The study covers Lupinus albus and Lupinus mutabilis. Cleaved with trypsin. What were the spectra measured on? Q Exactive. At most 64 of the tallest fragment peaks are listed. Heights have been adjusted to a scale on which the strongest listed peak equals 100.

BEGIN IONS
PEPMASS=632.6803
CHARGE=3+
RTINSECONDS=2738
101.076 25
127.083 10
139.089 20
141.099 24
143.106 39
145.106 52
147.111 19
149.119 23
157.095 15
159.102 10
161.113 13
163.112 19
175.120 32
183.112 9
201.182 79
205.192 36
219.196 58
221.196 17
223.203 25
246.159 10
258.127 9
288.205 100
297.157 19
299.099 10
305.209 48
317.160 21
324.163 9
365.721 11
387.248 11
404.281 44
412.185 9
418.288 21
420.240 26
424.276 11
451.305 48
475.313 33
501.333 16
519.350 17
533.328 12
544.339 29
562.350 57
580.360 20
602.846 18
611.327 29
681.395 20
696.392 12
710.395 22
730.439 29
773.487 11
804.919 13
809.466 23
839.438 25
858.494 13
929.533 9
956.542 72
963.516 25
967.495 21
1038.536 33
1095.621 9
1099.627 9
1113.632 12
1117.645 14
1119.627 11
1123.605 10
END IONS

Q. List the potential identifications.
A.
1. [+304.2054]-VASPAQAQEVHADLR, firm

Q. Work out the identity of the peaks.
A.
175.120 y1
288.205 y2
297.157 y5-H2O++
404.281 b1
475.313 b2
544.339 b3-H2O
562.350 b3
611.327 y5
710.395 y6
730.439 b5
804.919 b13++
839.438 y7
858.494 b6
929.533 b7
967.495 y8
1038.536 y9

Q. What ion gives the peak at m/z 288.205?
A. m/z 288.205, ion y2, the last 2 residues (LR), charge 1+.

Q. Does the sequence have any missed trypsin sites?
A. No missed sites.

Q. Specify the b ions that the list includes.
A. b1, b2, b3, b5, b6, b7 and b13.